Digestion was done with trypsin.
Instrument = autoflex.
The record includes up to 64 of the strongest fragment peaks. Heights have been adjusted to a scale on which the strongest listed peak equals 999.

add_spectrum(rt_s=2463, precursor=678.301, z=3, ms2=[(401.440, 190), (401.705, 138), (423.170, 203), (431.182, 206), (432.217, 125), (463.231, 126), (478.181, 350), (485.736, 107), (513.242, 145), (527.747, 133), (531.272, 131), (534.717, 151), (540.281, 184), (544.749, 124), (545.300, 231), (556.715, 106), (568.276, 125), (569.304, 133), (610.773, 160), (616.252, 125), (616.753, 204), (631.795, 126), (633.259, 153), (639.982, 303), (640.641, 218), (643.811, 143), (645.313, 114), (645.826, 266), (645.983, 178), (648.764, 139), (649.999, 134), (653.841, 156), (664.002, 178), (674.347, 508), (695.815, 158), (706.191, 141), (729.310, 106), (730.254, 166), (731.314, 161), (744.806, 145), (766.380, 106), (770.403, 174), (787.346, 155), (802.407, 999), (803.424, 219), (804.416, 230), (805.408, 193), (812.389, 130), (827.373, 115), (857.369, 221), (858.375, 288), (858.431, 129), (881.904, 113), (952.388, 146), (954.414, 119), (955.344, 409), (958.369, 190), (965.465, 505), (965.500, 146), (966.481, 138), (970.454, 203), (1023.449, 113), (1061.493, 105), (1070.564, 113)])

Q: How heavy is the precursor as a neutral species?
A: 2031.881 Da, found by subtracting 1.00728 from the m/z and multiplying the difference by 3.

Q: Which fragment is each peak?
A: 401.705 is y6²⁺ | 432.217 is y3 | 478.181 is b8²⁺ | 485.736 is b9-H3PO4²⁺ | 531.272 is y8-NH3²⁺ | 534.717 is b9²⁺ | 545.300 is y4 | 616.252 is b10²⁺ | 643.811 is y10-NH3²⁺ | 674.347 is y5 | 695.815 is b12-H3PO4²⁺ | 729.310 is b7-H3PO4 | 730.254 is b6 | 744.806 is b12²⁺ | 802.407 is y6 | 857.369 is b8-H3PO4 | 955.344 is b8 | 965.465 is y7 | 970.454 is b9-H3PO4

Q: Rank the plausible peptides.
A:
  GS[Phospho]FKDDPQLYQEIQER, firm

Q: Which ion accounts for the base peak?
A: That peak, m/z 802.407, is y6: the last 6 residues (QEIQER), charge 1+.